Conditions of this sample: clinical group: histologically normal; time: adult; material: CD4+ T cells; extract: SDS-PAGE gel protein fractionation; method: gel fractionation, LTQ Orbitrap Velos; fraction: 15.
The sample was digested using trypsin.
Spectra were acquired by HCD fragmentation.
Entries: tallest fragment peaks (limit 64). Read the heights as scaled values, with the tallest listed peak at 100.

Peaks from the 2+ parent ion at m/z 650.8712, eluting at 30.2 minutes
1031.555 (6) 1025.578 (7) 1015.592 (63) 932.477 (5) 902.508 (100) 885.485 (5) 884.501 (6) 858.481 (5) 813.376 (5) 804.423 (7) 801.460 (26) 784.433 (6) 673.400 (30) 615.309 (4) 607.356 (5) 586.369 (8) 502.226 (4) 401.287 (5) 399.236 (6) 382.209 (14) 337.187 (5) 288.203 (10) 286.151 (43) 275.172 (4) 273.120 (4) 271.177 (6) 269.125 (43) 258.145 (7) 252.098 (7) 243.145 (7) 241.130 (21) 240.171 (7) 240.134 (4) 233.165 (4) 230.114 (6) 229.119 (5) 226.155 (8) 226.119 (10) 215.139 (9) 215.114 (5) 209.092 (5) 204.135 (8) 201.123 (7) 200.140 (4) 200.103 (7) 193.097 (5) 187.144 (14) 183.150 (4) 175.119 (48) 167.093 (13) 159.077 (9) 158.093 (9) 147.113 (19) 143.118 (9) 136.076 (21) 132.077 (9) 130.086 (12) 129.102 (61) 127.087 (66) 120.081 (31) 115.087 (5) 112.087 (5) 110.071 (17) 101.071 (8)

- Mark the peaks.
  175.119 is y1 | 288.203 is y2 | 401.287 is y3 | 586.369 is y5 | 673.400 is y6 | 801.460 is y7 | 902.508 is y8 | 1015.592 is y9 | 286.151 is b2 | 399.236 is b3 | 158.093 is y1-17 | 271.177 is y2-17 | 784.433 is y7-17 | 884.501 is y8-18 | 885.485 is y8-17 | 269.125 is b2-17 | 382.209 is b3-17 | 187.144 is int IT-28 | 215.139 is int IT | 230.114 is int TQ | 273.120 is int SNA | 101.071 is immonium Q | 112.087 is immonium R-17

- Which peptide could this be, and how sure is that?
  [Carbamyl]-NKITQSNAILR (0.99)

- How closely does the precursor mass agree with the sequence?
  Theory gives m/z 650.8702; the error is then +1.5 ppm.

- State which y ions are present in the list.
  y1, y2, y3, y5, y6, y7, y8 and y9.

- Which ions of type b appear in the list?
  b2 and b3.